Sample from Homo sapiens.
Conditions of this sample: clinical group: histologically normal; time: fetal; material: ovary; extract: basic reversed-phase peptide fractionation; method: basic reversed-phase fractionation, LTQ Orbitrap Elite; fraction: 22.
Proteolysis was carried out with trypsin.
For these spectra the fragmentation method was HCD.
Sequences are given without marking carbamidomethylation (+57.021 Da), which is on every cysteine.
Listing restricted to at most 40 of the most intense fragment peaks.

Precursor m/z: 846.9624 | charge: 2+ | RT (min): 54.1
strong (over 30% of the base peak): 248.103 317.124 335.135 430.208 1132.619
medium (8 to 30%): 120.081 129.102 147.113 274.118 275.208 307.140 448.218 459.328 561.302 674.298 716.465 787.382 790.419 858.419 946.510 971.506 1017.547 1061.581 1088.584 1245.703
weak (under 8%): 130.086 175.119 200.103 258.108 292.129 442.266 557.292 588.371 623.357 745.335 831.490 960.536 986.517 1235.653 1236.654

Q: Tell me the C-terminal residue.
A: Lysine, symbol K.

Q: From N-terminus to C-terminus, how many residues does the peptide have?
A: It contains 15 residues.

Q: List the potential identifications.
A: (carb)-GFSLLATEDKEALKK
Confidence: confident, 99%

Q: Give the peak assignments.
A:
imm F: 120.081
y(1)-18: 129.102
y(1)-17: 130.086
y(1): 147.113
b(2): 248.103
y(2): 275.208
a(3): 307.140
b(3)-18: 317.124
b(3): 335.135
b(4)-18: 430.208
KEAL internal: 442.266
b(4): 448.218
y(4): 459.328
b(5): 561.302
y(5): 588.371
y(11)^2: 623.357
y(6): 716.465
y(7): 831.490
y(8): 960.536
y(9): 1061.581
y(10): 1132.619
y(11): 1245.703

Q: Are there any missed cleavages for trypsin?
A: The number of missed sites is 2: after K10 and K14.

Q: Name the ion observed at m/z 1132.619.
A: The m/z 1132.619 peak is y(10), meaning the last 10 residues (ATEDKEALKK), charge 1+.